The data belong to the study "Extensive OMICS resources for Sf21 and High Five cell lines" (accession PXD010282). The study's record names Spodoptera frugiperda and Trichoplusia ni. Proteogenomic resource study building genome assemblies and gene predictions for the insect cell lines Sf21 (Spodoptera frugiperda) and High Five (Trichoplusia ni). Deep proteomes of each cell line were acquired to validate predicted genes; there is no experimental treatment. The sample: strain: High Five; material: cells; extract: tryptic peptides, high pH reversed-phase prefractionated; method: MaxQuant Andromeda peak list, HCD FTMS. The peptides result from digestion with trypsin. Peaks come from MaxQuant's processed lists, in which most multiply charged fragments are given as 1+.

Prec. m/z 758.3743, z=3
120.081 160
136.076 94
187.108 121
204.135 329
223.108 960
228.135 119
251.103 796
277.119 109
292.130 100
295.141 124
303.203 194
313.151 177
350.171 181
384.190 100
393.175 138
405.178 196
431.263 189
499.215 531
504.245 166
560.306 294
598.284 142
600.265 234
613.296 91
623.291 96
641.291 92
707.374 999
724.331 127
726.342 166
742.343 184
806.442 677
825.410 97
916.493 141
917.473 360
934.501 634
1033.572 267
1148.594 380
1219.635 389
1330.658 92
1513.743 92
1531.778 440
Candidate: SYVSGFTPSQADVQVFEQVGK
Posterior probability: 0.99
Competing matches: none found
Modified residues: none; Calculated mass: 2272.1012 Da; Precursor error: -0.0 ppm; Matched intensity: 94%; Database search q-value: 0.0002; From protein: Elongation factor 1-beta' (LOC113507643, A0A7E5WZM8)
Peaks accounted for: 120.081 [imm(F)] | 136.076 [imm(Y)] | 187.108 [y2-NH3] | 204.135 [y2] | 223.108 [a2] | 228.135 [int(VQ)] | 251.103 [b2] | 277.119 [int(FE)] | 292.130 [int(SGF)] | 295.141 [int(PSQ-H2O)] | 303.203 [y3] | 313.151 [int(PSQ)] | 350.171 [b3] | 384.190 [int(PSQA)] | 393.175 [int(SGFT)] | 405.178 [int(FEQ)] | 431.263 [y4] | 499.215 [int(PSQAD)] | 504.245 [int(QVFE)] | 560.306 [y5] | 598.284 [int(PSQADV)] | 613.296 [a6] | 641.291 [b6] | 707.374 [y6] | 724.331 [b7-H2O] | 742.343 [b7] | 806.442 [y7] | 916.493 [y8-H2O] | 917.473 [y8-NH3] | 934.501 [y8] | 1033.572 [y9] | 1148.594 [y10] | 1219.635 [y11] | 1330.658 [y12-NH3] | 1531.778 [y14]